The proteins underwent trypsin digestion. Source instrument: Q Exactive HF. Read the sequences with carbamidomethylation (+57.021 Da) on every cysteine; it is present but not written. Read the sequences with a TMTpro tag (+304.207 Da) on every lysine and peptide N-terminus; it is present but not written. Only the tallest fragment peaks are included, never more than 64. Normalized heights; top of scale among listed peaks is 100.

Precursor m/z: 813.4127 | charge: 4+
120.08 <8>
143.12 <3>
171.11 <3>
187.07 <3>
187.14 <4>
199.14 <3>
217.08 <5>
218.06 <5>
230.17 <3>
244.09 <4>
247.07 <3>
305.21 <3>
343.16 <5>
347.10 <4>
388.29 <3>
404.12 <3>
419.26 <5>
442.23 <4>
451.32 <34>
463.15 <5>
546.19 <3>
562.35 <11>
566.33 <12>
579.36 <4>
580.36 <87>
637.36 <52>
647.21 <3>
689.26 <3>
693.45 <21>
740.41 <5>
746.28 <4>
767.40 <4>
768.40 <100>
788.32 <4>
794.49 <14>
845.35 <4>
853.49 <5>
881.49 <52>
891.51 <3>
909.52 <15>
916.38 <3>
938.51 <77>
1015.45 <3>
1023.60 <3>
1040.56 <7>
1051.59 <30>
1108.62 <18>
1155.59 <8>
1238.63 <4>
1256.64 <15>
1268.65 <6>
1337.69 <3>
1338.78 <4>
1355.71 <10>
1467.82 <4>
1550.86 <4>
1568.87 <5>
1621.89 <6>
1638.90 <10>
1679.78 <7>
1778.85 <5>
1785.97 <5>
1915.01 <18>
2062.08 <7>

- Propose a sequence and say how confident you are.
  NFAMIGLGCGEGGEVVVTDMDTIEK (prob. 99%)

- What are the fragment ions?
  b4+ 768.40 | y2+ 580.36 | b6+ 938.51 | b5+ 881.49 | b3+ 637.36 | y1+ 451.32 | b7+ 1051.59 | y3+ 693.45 | b8+ 1108.62 | y8+ 1256.64 | y5+ 909.52 | y4+ 794.49 | b2+ 566.33 | y2-H2O+ 562.35 | y9+ 1355.71 | immonium F 120.08 | y7+ 1155.59 | y6+ 1040.56 | b14-H2O+ 1679.78 | b9+ 1268.65 | TDMD internal 463.15 | a4+ 740.41 | b15-H2O+ 1778.85 | GGEV internal 343.16 | b1+ 419.26 | a5+ 853.49 | TD internal 217.08 | GC internal 218.06 | GEG internal 244.09 | y8-H2O+ 1238.63 | CGE internal 347.10 | IG internal 171.11 | GCGE internal 404.12 | y9-H2O+ 1337.69 | a7+ 1023.60 | GE internal 187.07 | cleaved tag 305.21 | y5-H2O+ 891.51 | VV internal 199.14 | DM internal 247.07 | IG-CO internal 143.12

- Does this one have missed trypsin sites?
  No site was missed.